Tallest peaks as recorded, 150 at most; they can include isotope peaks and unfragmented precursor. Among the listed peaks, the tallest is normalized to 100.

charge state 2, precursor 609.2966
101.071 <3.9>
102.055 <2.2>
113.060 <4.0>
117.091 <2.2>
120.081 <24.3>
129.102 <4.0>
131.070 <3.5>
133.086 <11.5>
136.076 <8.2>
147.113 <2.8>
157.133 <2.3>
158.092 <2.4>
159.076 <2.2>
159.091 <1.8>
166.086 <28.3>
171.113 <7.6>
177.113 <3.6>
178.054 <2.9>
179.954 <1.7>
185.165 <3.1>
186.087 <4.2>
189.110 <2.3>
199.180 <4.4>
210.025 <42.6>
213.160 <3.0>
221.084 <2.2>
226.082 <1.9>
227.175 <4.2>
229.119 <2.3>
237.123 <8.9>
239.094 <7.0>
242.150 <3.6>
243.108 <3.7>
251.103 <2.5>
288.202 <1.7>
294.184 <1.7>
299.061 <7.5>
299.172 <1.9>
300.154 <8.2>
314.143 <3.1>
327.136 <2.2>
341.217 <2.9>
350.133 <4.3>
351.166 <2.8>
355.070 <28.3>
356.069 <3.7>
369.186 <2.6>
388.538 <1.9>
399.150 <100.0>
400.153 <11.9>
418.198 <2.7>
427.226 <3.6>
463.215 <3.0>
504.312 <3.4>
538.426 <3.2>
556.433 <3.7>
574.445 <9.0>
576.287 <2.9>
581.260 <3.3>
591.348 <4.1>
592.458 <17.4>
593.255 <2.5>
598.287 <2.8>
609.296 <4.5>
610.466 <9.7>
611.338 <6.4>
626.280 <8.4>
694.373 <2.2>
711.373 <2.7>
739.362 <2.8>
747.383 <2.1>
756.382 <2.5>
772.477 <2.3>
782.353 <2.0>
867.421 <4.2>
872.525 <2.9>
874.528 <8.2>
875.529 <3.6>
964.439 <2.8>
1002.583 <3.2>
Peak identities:
166.086: y1 +F
237.123: y2 +A
351.166: y3 +N
171.113: b2 +LG
300.154: b3 +E
463.215: b4 +Y
626.280: b5 +Y
739.362: b6 +L
867.421: b7 +Q
964.439: b8-NH3
598.287: a5
711.373: a6
609.296: p++
314.143: QNA internal
350.133: GEY internal
427.226: LQNA internal
101.071: imm. Q
102.055: imm. E
120.081: imm. F
136.076: imm. Y
Best hit: LGEYYLQNAF, 0.99
PTMs: none
Monoisotopic mass: 1216.5764 Da
Matched intensity: 26%
Bond coverage: 8 of 9
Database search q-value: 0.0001
Protein's organism: Homo sapiens
Precursor neutral mass: 1216.579 Da
Order not fixed by the main ion series: L1-G2

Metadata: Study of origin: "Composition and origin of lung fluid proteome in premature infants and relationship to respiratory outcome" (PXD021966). Sample species: Homo sapiens. Sample details: material: tracheal aspirate; clinical group: intubated premature infant with lung injury. The proteins underwent trypsin digestion. Instrument: Q Exactive (fragmentation by HCD).